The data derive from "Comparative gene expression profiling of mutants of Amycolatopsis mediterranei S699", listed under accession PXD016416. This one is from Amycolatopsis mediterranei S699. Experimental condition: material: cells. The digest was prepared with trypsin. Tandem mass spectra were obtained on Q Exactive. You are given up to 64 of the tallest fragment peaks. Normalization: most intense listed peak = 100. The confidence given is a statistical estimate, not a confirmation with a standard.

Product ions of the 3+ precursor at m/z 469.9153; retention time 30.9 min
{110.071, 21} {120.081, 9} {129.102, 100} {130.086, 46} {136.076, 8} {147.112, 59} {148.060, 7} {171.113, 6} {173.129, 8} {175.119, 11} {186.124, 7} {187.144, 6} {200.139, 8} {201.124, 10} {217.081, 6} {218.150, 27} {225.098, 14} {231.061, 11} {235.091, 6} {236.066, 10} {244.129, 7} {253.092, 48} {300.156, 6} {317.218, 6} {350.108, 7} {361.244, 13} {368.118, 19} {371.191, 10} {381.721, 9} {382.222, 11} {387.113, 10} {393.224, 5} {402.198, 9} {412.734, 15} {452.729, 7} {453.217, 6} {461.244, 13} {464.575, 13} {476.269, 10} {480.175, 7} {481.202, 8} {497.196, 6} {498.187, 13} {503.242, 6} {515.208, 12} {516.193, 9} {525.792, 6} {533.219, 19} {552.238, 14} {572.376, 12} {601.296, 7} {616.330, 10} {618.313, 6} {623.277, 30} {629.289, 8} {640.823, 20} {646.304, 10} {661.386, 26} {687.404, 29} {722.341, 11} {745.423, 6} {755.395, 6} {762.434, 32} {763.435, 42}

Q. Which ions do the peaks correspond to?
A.
147.11,y1
361.24,y3
476.27,y4
661.39,y6
762.43,y7
381.72,y7^2+
244.13,b2
533.22,b5
646.30,b6
129.10,y1-18
130.09,y1-17
515.21,b5-18
516.19,b5-17
402.20,internal-TGKD

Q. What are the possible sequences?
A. KDDSSITGKDTLK
Probability: 0.99
Looks chimeric with: DHDIAAVAK, 2+, precursor 470.25. Ions: y2 218.15, b2 253.09, y3 317.22, b3 368.12, b4 481.20, b5 552.24, y6 572.38, b6 623.28, y7 687.40, b7 722.34